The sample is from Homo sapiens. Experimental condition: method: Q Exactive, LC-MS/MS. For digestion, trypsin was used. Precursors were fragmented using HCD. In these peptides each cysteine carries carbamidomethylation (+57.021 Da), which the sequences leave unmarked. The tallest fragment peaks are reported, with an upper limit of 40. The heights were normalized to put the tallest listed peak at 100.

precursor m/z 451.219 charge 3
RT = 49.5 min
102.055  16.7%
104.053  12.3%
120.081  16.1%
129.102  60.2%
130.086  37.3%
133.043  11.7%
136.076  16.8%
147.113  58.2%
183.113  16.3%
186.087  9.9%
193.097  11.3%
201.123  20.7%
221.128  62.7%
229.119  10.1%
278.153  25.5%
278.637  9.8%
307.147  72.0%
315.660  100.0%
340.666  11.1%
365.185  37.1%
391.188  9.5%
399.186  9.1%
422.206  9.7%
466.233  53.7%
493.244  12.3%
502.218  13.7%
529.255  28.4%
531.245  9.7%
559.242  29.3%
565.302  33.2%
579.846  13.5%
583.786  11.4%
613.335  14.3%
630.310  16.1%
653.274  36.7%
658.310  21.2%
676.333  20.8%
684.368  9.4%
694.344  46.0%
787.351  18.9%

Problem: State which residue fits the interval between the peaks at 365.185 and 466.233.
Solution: Gap: 101.048 | Match: threonine (T) | Residue mass: 101.048

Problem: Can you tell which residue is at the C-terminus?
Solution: The residue is lysine (K).

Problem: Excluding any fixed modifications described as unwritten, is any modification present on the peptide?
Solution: No.

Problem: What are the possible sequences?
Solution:
#1 GQRCGVEVTSMK (confidence 99%)

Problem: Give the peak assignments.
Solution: 102.06 E immonium | 104.05 M immonium | 129.10 y1-H2O | 130.09 y1-NH3 | 133.04 C(cam) immonium | 147.11 y1 | 183.11 VT-H2O internal | 186.09 b2 | 201.12 VT internal | 229.12 VE internal | 278.15 y2 | 365.19 y3 | 466.23 y4 | 502.22 b4 | 531.25 a5 | 559.24 b5 | 565.30 y5 | 583.79 y10++ | 630.31 a6 | 658.31 b6 | 676.33 y6-H2O | 694.34 y6 | 787.35 b7

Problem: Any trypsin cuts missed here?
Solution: Yes, 1: after R3.